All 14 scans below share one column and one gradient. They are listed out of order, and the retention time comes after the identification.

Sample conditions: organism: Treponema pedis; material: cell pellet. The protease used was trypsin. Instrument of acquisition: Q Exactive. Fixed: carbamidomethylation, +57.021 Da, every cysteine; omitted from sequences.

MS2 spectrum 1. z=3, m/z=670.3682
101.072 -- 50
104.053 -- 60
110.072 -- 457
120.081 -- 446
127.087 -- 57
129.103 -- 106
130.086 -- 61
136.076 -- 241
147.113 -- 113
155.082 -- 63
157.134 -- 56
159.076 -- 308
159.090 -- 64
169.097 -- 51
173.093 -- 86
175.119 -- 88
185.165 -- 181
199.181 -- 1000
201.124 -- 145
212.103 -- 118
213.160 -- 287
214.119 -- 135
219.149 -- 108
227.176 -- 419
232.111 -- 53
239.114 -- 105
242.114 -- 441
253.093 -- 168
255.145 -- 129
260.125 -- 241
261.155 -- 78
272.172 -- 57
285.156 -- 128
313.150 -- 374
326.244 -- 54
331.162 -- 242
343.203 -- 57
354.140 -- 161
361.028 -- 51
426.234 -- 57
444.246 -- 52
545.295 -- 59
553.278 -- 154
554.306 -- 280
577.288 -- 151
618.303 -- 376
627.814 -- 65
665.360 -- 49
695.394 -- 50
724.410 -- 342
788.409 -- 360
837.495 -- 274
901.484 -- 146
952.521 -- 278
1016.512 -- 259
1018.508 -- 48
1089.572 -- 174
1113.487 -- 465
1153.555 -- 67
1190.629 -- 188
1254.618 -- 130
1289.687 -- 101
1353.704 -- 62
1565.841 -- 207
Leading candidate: TGTAIIVVTHDLGIGAM[Oxidation]APR - 99%
Interpreted peaks: y1 175.119, y2 272.172, y3 343.203, y6 618.303, y8 788.409, y9 901.484, y10 1016.512, y11++ 577.288, y12 1254.618, y12++ 627.814, y13 1353.704, y15 1565.841, b2 159.076, b3 260.125, b4 331.162, b5 444.246, y2-NH3 255.145, y6-CH4SO 554.306, y8-CH4SO 724.410, y9-CH4SO 837.495, y10-CH4SO 952.521, y11-CH4SO++ 545.295, y12-CH4SO 1190.629, y13-CH4SO 1289.687, b3-H2O 242.114, b4-H2O 313.150, b5-H2O 426.234, internal IIV 326.244, internal THD 354.140, M immonium 104.053, H immonium 110.072
Retention time: 53.9 min

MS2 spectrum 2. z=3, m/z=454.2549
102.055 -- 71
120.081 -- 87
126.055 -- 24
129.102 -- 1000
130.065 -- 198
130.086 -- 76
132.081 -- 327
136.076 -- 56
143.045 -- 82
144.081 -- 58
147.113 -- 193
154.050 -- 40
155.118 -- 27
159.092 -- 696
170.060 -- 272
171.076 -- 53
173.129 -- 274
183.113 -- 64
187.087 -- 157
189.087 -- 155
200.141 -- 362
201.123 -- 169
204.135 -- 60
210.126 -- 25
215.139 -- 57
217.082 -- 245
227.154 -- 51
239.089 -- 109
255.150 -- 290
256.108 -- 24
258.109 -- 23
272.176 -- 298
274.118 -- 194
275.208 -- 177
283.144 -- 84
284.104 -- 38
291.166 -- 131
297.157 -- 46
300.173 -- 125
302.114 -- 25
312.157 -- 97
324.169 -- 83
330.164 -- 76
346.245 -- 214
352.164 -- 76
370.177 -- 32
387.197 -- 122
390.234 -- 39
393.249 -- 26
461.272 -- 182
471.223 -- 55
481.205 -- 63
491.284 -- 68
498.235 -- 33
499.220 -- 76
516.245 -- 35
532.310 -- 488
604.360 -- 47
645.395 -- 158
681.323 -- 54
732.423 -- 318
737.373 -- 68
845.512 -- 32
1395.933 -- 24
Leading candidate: WLSEISIADAKK - 99%
Interpreted peaks: y1 147.113, y2 275.208, y3 346.245, y4 461.272, y5 532.310, y6 645.395, y7 732.423, y8 845.512, b2 300.173, b4 516.245, y1-H2O 129.102, y1-NH3 130.086, b4-H2O 498.235, a2 272.176, internal ADA 258.109, internal LSE-H2O 312.157, internal LSE 330.164, E immonium 102.055, W immonium 159.092
Retention time: 41.3 min

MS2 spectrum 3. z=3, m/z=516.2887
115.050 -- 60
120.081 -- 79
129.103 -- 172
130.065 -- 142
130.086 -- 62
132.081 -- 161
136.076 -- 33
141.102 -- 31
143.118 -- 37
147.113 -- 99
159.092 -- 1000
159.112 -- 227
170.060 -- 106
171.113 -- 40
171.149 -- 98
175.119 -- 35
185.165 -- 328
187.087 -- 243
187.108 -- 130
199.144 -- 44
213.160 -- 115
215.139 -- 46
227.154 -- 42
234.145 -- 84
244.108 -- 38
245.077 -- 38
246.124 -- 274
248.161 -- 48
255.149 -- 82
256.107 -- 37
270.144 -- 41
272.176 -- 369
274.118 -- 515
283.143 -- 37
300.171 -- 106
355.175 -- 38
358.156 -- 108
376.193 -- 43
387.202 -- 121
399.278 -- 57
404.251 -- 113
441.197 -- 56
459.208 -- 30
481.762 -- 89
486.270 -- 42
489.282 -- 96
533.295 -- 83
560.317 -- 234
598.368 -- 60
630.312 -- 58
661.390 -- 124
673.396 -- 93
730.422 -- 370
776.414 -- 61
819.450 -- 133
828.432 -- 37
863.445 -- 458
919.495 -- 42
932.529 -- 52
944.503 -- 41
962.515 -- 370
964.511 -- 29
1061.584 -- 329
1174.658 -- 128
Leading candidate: VSWIVVSDKEGLSK - 99%
Interpreted peaks: y1 147.113, y2 234.145, y4 404.251, y5 533.295, y6 661.390, y7 776.414, y8 863.445, y9 962.515, y9++ 481.762, y10 1061.584, y11 1174.658, b2 187.108, b4 486.270, y1-H2O 129.103, y1-NH3 130.086, y9-H2O 944.503, b3-H2O 355.175, a2 159.112, internal GL-CO 143.118, internal GL 171.113, internal VV-CO 171.149, internal IV-CO 185.165, internal VV 199.144, internal IV 213.160, internal SW-CO 246.124, internal SW-H2O 256.107, internal WI-CO 272.176, internal SW 274.118, internal WI 300.171, internal SWI 387.202, W immonium 159.092
Likely also present: GGWGLAINSR [z=2] - b2 115.050, y1 175.119, y3 376.193, y4 489.282, y5 560.317, y6 673.396, y7 730.422
Retention time: 42.7 min

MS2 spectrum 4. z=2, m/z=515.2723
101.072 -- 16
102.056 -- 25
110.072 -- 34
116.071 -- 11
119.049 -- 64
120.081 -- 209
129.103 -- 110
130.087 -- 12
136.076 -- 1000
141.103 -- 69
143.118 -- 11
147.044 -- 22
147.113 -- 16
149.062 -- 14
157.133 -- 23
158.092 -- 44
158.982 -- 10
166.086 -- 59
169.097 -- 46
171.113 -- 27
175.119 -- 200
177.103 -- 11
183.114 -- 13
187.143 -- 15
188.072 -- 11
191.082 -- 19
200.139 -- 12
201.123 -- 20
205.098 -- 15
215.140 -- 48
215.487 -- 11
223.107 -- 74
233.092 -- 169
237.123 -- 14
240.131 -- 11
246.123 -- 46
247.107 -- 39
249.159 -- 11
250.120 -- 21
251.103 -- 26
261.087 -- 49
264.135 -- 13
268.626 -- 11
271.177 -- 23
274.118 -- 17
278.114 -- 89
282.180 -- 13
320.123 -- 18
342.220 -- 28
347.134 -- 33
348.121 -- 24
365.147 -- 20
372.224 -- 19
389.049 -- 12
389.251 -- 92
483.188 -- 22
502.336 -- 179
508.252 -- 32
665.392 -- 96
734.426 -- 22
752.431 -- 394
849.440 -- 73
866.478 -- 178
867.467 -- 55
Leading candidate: YNSYLTLR - 99%
Interpreted peaks: y1 175.119, y3 389.251, y4 502.336, y6 752.431, y7 866.478, b2 278.114, b3 365.147, y1-NH3 158.092, y2-NH3 271.177, y3-NH3 372.224, y6-H2O 734.426, y7-NH3 849.440, b2-NH3 261.087, b3-H2O 347.134, b3-NH3 348.121, a2 250.120, internal LT-CO 187.143, internal LT 215.140, internal SY-CO 223.107, internal SY-H2O 233.092, internal SY 251.103, Y immonium 136.076
Retention time: 38.4 min

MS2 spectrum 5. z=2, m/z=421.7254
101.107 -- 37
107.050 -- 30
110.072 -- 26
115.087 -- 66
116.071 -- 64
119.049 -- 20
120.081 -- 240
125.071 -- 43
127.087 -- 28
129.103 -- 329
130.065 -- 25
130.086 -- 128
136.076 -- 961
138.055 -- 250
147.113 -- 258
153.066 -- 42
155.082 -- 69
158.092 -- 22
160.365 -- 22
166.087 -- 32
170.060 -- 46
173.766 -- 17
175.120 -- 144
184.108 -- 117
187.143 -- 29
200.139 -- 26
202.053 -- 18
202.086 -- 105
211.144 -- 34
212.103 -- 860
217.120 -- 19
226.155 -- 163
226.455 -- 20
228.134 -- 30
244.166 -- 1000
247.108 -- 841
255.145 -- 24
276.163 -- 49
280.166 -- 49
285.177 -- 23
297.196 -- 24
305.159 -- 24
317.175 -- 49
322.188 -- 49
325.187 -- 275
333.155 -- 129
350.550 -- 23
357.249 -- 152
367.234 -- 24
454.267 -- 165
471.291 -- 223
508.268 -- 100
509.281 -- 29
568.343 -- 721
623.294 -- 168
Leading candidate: [Gln->pyro-Glu]-QYPNLPK - 99%
Interpreted peaks: y1 147.113, y2 244.166, y3 357.249, y4 471.291, y5 568.343, y1-H2O 129.103, y1-NH3 130.086, y2-H2O 226.155, y4-NH3 454.267, y5-NH3++ 276.163, a2 247.108, internal PN-CO 184.108, internal NL-CO 200.139, internal LP 211.144, internal PN 212.103, internal NL 228.134, internal PNL 325.187, K immonium 101.107, Y immonium 136.076
Retention time: 42.8 min

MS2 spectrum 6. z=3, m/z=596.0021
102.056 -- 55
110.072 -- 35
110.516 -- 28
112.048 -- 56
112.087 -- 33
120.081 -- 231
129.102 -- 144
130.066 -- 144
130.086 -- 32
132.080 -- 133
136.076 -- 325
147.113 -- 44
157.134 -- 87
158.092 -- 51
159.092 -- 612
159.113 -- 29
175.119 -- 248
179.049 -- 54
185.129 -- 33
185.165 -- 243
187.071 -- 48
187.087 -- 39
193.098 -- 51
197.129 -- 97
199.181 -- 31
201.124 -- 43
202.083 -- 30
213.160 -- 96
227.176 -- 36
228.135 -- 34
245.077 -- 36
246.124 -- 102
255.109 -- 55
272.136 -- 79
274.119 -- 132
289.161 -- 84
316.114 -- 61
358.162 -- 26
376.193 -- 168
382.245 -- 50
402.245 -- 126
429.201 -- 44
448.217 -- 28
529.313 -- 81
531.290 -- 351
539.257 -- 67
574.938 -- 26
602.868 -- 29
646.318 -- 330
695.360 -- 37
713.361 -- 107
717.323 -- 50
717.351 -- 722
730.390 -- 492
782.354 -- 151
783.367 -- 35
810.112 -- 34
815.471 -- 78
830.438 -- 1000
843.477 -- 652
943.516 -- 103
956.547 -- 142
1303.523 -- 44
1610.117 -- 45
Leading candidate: KGPVFSNIILADEINR - 99%
Interpreted peaks: y1 175.119, y2 289.161, y3 402.245, y4 531.290, y5 646.318, y6 717.351, y7 830.438, y8 943.516, b4 382.245, b5 529.313, b7 730.390, b8 843.477, b9 956.547, y1-NH3 158.092, y2-NH3 272.136, b7-NH3 713.361, internal LA-CO 157.134, internal LA 185.129, internal AD 187.071, internal PV 197.129, internal II-CO 199.181, internal SN 202.083, internal II 227.176, internal NI 228.135, internal DE 245.077, internal ADE 316.114, internal DEI 358.162, internal LADE 429.201, internal VFSN 448.217, E immonium 102.056, R-NH3 immonium 112.087, F immonium 120.081
Retention time: 55.1 min

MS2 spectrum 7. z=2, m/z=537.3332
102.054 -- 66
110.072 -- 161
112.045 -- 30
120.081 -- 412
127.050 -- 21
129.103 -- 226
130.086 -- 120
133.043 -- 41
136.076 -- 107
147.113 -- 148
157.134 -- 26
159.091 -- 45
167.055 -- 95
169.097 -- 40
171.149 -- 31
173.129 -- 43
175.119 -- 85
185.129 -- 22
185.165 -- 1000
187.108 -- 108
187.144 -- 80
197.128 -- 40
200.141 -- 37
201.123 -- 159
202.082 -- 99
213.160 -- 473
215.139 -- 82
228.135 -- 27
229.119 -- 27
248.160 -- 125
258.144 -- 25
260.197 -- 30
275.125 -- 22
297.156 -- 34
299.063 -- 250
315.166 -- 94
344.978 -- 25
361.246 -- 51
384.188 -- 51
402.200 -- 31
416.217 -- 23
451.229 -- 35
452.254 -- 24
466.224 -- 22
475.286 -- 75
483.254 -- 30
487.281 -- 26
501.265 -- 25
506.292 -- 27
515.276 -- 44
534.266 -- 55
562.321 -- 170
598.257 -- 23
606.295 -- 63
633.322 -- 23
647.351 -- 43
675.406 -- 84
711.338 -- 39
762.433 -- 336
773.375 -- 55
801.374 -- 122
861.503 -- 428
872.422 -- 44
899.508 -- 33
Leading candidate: IVVSISNLTK - 99%
Interpreted peaks: y1 147.113, y2 248.160, y3 361.246, y4 475.286, y5 562.321, y6 675.406, y7 762.433, y8 861.503, b2 213.160, y1-H2O 129.103, y1-NH3 130.086, a2 185.165, internal VS-H2O 169.097, internal SI-CO 173.129, internal VS 187.108, internal LT-CO 187.144, internal LT-H2O 197.128, internal NL-CO 200.141, internal SI 201.123, internal SN 202.082, internal LT 215.139, internal NL 228.135, internal ISN-H2O 297.156, internal ISN 315.166, internal SISN 402.200, internal SNLT 416.217
Retention time: 43.6 min

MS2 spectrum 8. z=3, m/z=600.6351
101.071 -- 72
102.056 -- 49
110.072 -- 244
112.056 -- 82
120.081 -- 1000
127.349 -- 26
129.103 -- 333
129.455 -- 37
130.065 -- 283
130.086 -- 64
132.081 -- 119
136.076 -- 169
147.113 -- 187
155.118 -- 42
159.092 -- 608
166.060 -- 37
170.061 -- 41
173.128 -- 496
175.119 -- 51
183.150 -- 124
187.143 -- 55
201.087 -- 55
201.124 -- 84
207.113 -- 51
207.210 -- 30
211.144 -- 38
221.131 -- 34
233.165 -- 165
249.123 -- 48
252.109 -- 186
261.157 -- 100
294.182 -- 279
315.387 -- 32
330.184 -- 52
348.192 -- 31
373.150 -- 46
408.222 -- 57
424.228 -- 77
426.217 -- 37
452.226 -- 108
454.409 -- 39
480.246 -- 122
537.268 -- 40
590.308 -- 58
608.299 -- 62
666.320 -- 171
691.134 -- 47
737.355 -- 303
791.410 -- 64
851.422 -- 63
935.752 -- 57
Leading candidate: TVNHPIQSWAWGEFK - 99%
Interpreted peaks: y1 147.113, y2 294.182, y4 480.246, y5 666.320, y6 737.355, b2 201.124, b4 452.226, y1-H2O 129.103, y1-NH3 130.086, a2 173.128, a4 424.228, internal PI-CO 183.150, internal PI 211.144, internal NH 252.109, internal WGE 373.150, Q immonium 101.071, E immonium 102.056, H immonium 110.072, F immonium 120.081, W immonium 159.092
Retention time: 52.8 min

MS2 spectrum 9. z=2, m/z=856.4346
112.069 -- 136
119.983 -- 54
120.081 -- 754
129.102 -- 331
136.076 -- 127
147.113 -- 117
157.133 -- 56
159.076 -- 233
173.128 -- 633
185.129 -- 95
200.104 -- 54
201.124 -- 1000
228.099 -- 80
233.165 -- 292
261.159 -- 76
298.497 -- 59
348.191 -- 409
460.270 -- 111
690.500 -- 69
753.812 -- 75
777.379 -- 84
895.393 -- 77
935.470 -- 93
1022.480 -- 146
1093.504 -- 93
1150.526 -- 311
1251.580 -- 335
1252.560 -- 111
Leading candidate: TVFITGASGTMGEEALK - 99%
Interpreted peaks: y1 147.113, y4 460.270, y7 777.379, y10 1022.480, y11 1093.504, y12 1150.526, y13 1251.580, b2 201.124, b3 348.191, b10 935.470, y1-H2O 129.102, a2 173.128, internal AL-CO 157.133, internal TG 159.076, internal AL 185.129, internal FI-CO 233.165, internal FI 261.159, F immonium 120.081
Retention time: 48.1 min

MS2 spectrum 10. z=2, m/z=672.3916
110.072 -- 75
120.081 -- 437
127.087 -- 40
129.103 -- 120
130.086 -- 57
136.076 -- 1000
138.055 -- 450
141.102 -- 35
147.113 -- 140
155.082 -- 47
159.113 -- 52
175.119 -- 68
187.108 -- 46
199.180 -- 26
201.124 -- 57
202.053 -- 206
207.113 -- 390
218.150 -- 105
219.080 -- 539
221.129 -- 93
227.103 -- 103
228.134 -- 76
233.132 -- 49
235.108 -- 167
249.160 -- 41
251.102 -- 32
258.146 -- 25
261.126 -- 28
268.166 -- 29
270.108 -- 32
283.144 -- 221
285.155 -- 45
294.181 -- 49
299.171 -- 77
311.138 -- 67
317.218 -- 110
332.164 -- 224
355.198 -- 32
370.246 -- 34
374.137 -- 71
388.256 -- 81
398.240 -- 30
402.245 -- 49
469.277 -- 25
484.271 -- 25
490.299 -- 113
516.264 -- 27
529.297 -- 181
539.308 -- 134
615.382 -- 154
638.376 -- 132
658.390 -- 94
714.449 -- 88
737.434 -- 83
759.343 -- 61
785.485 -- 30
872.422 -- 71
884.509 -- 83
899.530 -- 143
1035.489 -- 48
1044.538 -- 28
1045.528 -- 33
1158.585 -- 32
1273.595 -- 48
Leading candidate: AM[Oxidation]LLNAVGGIAVAK - 99%
Interpreted peaks: y1 147.113, y2 218.150, y3 317.218, y4 388.256, y7 615.382, y8 714.449, y9 785.485, y10 899.530, b2 219.080, b3 332.164, y1-H2O 129.103, y1-NH3 130.086, y2-NH3 201.124, y4-H2O 370.246, b2-CH4SO 155.082, b3-CH4SO 268.166, internal AVG 228.134, internal NAV 285.155, internal LNA 299.171, internal LNAV 398.240
Likely also present: AYASVTFDNCFVVHNIR [z=3] - y1 175.119, b2 235.108, y3 402.245, y4 539.308, y5 638.376, y7 884.509, y8 1044.538, y9 1158.585
Retention time: 49.5 min

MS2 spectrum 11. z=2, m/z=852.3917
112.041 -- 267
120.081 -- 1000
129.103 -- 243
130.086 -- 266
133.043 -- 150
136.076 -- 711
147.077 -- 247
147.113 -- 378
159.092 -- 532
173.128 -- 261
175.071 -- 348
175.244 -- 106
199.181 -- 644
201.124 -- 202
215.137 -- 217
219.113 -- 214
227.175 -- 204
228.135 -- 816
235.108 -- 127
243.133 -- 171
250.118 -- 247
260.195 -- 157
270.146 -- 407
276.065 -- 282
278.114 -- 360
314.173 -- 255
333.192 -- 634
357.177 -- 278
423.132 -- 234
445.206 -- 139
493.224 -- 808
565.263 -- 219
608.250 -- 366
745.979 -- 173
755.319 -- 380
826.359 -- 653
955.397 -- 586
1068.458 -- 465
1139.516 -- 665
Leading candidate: SSLNYAIEAFDCWK - 99%
Interpreted peaks: y1 147.113, y2 333.192, y3 493.224, y4 608.250, y5 755.319, y6 826.359, y7 955.397, y9 1139.516, b2 175.071, b5 565.263, y1-H2O 129.103, y1-NH3 130.086, b3-H2O 270.146, a2 147.077, internal SL-CO 173.128, internal SL 201.124, internal IE-CO 215.137, internal AF 219.113, internal LN 228.135, internal YA 235.108, internal IE 243.133, internal NY-CO 250.118, internal DC 276.065, internal NY 278.114, internal AIE 314.173, internal FDC 423.132, F immonium 120.081, C(cam) immonium 133.043, Y immonium 136.076, W immonium 159.092
Retention time: 63.8 min

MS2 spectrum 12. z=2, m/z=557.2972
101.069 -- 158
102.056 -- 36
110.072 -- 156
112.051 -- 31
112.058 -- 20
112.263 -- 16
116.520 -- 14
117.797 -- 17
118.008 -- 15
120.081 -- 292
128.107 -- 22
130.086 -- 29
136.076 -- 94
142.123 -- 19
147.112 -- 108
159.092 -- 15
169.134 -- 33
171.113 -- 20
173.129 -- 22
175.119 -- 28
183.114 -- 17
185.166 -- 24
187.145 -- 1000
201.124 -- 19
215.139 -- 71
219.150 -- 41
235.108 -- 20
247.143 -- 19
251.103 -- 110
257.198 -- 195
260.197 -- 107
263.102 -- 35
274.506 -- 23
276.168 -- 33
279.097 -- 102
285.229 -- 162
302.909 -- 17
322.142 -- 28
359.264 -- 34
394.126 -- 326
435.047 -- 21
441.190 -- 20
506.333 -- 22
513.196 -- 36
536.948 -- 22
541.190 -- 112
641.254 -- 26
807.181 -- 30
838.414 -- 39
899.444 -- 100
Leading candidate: TLDYDFVIK - 99%
Interpreted peaks: y1 147.112, y2 260.197, y3 359.264, y4 506.333, y7 899.444, b2 215.139, y1-NH3 130.086, a2 187.145, internal FV-CO 219.150, internal DF-CO 235.108, internal FV 247.143, internal DY-CO 251.103, internal DF 263.102, internal DY 279.097, internal DYD 394.126, internal DYDF 541.190, F immonium 120.081, Y immonium 136.076
Retention time: 51.3 min

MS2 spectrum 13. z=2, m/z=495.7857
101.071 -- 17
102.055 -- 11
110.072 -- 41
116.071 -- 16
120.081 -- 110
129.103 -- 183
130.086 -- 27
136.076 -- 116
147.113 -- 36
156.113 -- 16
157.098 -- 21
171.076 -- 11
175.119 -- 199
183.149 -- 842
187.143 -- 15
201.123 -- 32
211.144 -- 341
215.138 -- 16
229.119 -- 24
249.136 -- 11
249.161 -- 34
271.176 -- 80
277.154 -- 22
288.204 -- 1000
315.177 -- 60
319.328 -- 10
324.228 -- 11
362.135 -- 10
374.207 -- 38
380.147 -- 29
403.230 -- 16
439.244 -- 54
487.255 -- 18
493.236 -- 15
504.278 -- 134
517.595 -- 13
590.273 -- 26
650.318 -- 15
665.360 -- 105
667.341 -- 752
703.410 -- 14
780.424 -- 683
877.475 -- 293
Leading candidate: IPLYTDLR - 99%
Interpreted peaks: y1 175.119, y2 288.204, y3 403.230, y4 504.278, y5 667.341, y6 780.424, y7 877.475, y7++ 439.244, b2 211.144, b3 324.228, y2-NH3 271.176, y4-NH3 487.255, y5-NH3 650.318, a2 183.149, internal DL-CO 201.123, internal DL 229.119, internal LY-CO 249.161, internal LY 277.154, internal YTD-H2O 362.135, internal PLY 374.207, internal YTD 380.147, Y immonium 136.076
Retention time: 43.7 min

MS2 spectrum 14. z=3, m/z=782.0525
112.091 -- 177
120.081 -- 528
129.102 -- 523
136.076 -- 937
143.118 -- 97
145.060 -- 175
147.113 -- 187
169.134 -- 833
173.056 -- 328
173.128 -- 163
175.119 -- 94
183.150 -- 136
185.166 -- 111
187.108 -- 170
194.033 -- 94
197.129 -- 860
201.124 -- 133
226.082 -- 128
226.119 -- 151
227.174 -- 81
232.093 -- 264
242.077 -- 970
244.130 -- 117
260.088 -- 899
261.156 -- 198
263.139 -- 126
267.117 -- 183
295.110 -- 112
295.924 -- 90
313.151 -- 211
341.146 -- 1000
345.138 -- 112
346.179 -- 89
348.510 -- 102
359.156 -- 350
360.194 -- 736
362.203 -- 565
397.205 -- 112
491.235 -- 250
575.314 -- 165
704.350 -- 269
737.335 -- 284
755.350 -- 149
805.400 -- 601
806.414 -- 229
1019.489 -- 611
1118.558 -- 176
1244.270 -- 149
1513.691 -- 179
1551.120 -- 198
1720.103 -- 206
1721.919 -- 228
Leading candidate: DGSVLPVYMYTVDVTENVTNK - 99%
Interpreted peaks: y1 147.113, y2 261.156, y3 362.203, y5 575.314, y6 704.350, y7 805.400, y9 1019.489, y10 1118.558, b2 173.056, b3 260.088, b4 359.156, y1-H2O 129.102, y2-NH3 244.130, b3-H2O 242.077, b4-H2O 341.146, a2 145.060, a3 232.093, internal PV-CO 169.134, internal TV-CO 173.128, internal SV 187.108, internal PV 197.129, internal TV 201.124, internal VY 263.139, internal YM-CO 267.117, internal YM 295.110, internal TEN 345.138, internal PVY 360.194, internal PVYM 491.235, Y immonium 136.076
Retention time: 71.8 min